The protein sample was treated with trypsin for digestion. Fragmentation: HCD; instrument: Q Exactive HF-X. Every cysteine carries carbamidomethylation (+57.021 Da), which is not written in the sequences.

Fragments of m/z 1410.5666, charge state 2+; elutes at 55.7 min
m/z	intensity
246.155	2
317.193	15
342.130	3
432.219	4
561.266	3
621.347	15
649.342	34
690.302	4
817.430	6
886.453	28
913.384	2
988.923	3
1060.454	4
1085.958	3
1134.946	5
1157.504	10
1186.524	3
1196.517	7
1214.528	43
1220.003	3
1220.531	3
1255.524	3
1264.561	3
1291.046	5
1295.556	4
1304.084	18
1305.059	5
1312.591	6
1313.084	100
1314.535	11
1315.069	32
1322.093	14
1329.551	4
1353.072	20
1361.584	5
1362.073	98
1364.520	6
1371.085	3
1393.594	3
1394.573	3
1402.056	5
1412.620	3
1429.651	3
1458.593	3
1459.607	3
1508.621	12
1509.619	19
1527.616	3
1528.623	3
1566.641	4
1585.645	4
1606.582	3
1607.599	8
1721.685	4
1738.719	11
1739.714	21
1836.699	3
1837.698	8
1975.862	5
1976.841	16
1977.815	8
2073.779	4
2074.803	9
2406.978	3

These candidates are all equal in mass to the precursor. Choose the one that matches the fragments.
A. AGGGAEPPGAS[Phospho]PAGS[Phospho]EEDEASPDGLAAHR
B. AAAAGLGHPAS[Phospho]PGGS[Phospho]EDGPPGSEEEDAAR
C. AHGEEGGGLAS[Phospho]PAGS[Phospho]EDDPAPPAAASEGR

B, which is AAAAGLGHPAS[Phospho]PGGS[Phospho]EDGPPGSEEEDAAR. Counting the matched b and y ions gives 0 for A, 14 for B and 0 for C.

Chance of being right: 99%
Peak annotations:
1214.528  y12+
649.342  b8+
886.453  b11-H3PO4+
1739.714  y18-H3PO4+ isotope
1509.619  b17-H3PO4+ isotope
317.193  y3+
621.347  a8+
1508.621  b17-H3PO4+
1738.719  y18-H3PO4+
1157.504  y11+
1607.599  y15-H2O+
1196.517  y12-H2O+
817.430  b10+
1361.584  prec-H3PO4++
1402.056  prec-NH3++
432.219  y4+
1329.551  y13+
690.302  y6+
2073.779  y21-H3PO4+
1060.454  y10+
1459.607  y14+ isotope
1606.582  b17+
1836.699  y18+
1458.593  y14+
561.266  y5+
1393.594  b16-H3PO4+
1528.623  y15-H3PO4+ isotope
1527.616  y15-H3PO4+
246.155  y2+